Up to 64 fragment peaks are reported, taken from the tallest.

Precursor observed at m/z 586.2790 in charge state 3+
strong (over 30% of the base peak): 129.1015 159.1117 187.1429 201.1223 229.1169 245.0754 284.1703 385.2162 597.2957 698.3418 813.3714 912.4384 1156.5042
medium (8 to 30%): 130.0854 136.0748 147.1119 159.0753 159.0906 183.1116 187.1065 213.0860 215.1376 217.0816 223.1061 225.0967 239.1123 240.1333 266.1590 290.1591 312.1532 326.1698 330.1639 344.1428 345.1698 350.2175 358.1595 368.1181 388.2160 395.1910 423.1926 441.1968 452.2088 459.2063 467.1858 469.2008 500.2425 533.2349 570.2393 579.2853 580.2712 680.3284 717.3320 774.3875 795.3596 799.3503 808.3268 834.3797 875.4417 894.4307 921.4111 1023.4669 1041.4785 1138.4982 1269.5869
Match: ASVETLDEVDTPDTHK
Probability correct: 99%
Chemical formula: C73H117N19O31
Calculated mass: 1755.8163 Da
Error: -0.6 ppm
Precursor neutral mass: 1755.815 Da
Residues the ladder does not order: A1-S2, V3-T5
Assigned peaks:
| m/z | ion |
|---|---|
| 597.2957 | y5 |
| 813.3714 | y7 |
| 698.3418 | y6 |
| 1156.5042 | y10 |
| 912.4384 | y8 |
| 229.1169 | VE internal |
| 385.2162 | y3 |
| 187.1429 | TL-CO internal |
| 159.1117 | SV-CO internal |
| 245.0754 | DE internal |
| 129.1015 | y1-H2O |
| 284.1703 | y2 |
| 201.1223 | VE-CO internal |
| 1041.4785 | y9 |
| 330.1639 | VET internal |
| 213.0860 | PD internal |
| 240.1333 | b3-H2O |
| 795.3596 | y7-H2O |
| 147.1119 | y1 |
| 187.1065 | SV internal |
| 217.0816 | DT internal |
| 579.2853 | y5-H2O |
| 159.0753 | b2 |
| 239.1123 | TH internal |
| 580.2712 | precursor-H2O 3+ |
| 215.1376 | TL internal |
| 834.3797 | y15-H2O 2+ |
| 680.3284 | y6-H2O |
| 130.0854 | y1-NH3 |
| 1138.4982 | y10-H2O |
| 500.2425 | y4 |
| 312.1532 | VET-H2O internal |
| 358.1595 | LDE internal |
| 266.1590 | y2-H2O |
| 459.2063 | ETLD internal |
| 1023.4669 | y9-H2O |
| 894.4307 | y8-H2O |
| 1269.5869 | y11 |
| 570.2393 | y10-NH3 2+ |
| 344.1428 | DEV internal |

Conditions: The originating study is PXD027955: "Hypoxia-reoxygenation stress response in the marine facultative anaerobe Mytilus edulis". Taxon: Mytilus edulis. The sample: material: digestive gland mitochondria; extract: phosphoprotein enrichment; treatment: normoxic control. Protein digestion was performed with trypsin. Mass spectrometer used: Q Exactive.